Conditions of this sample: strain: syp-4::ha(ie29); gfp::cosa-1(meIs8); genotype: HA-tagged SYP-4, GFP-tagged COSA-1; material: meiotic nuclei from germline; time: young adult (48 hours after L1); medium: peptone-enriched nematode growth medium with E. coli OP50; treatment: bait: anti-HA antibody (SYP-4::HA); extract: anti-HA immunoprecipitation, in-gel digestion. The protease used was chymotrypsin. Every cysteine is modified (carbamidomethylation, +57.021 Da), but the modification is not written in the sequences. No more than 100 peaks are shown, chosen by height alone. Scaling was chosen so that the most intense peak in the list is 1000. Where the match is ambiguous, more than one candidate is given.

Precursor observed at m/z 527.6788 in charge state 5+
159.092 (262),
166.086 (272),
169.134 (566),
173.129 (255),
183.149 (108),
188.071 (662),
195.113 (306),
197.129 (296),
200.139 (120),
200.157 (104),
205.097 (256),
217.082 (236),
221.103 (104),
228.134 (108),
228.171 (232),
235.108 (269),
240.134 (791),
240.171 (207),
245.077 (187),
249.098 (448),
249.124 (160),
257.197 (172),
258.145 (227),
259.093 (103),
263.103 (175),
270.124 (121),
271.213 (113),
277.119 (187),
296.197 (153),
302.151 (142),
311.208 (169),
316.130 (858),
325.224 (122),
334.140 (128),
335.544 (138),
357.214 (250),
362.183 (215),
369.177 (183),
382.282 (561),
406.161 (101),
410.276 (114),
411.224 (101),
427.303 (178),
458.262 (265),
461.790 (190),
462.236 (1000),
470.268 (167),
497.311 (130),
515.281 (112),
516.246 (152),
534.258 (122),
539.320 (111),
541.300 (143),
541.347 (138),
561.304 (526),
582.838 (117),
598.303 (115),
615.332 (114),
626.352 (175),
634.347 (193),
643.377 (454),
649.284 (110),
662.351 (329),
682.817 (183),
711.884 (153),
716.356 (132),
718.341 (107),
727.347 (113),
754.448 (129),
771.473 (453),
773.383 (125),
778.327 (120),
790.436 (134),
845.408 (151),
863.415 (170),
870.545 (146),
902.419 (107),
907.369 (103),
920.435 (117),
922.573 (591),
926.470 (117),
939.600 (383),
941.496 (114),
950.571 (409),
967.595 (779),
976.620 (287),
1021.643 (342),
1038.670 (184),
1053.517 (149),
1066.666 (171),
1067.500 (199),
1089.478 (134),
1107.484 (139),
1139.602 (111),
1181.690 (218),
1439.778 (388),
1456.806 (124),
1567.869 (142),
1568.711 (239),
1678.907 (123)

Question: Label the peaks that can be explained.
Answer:
y1 +W 205.097
y2 +E 334.140
y3 +K 462.236
y4 +V 561.304
y5 +T 662.351
y7 +EE 920.435
y8 +F 1067.500
y8(2+) 534.258
y9(2+) +K 598.303
y11(2+) +EE 727.347
y12 +D 1568.711
b2 +KK 257.197
b4 +AV 427.303
b6 +SE 643.377
b7 +K 771.473
b9 +PV 967.595
b10 +V 1066.666
b11 +D 1181.690
b13 +EE 1439.778
b14 +K 1567.869
b16(3+) +FE 615.332
y2-H2O 316.130
y6-H2O 773.383
y7-H2O 902.419
y11-H2O(2+) 718.341
b2-NH3 240.171
b3-NH3 311.208
b4-NH3 410.276
b5-NH3 497.311
b6-NH3 626.352
b7-NH3 754.448
b9-NH3 950.571
b11-NH3(2+) 582.838
b13-NH3(2+) 711.884
a9 939.600
a10 1038.670
internal-PV-CO 169.134
internal-PV 197.129
internal-KA 200.139
internal-SE 217.082
internal-VK 228.171
internal-EK-H2O 240.134
internal-DE 245.077
internal-FE-CO 249.124
internal-EK 258.145
internal-EE 259.093
internal-FE 277.119
internal-PVV 296.197
internal-KPV 325.224
internal-VKE 357.214
internal-FEE 406.161
internal-PVVD 411.224
internal-ETVK 458.262
imm W 159.092

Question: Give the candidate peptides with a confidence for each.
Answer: {"KKAVSEKPVVDEEKFEETVKEW": 0.99}

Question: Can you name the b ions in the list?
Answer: b2, b4, b6, b7, b9, b10, b11, b13, b14 and b16.